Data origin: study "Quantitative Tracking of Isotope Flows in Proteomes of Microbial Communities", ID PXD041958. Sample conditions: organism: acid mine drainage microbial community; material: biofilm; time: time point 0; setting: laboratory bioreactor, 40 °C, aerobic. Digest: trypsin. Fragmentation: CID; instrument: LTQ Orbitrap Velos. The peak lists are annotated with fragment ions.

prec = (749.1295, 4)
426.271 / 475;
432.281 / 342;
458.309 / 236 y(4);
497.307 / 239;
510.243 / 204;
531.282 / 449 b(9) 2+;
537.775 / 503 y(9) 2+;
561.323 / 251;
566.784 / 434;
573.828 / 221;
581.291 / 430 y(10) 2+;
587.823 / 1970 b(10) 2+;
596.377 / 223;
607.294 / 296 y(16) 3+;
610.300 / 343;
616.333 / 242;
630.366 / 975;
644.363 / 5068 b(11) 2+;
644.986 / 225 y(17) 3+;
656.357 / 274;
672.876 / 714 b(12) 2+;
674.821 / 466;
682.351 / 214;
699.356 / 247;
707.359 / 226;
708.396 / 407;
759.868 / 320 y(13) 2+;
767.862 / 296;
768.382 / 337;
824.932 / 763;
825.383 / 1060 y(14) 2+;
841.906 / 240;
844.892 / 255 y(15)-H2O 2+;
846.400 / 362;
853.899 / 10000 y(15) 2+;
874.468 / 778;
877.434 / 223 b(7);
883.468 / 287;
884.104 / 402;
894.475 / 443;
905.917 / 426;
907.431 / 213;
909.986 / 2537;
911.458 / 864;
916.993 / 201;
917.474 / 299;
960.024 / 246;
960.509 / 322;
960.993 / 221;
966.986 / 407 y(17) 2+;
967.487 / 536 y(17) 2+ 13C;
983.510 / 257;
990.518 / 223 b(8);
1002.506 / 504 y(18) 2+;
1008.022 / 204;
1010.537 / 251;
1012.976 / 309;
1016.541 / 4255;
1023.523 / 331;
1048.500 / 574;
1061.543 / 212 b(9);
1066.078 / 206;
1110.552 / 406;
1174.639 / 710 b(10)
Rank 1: YKDLQ[Deamidated]DIIAILGMDELSEDDKQ[Deamidated]IVAR (85%)
Chemical formula: C130H213N31O47S
Monoisotopic mass: 2992.4951 Da
Mass error: -2.1 ppm
Matched intensity: 53%
Order taken from the database: Y1-I7, D14-L16, E18-Q22, I23-R26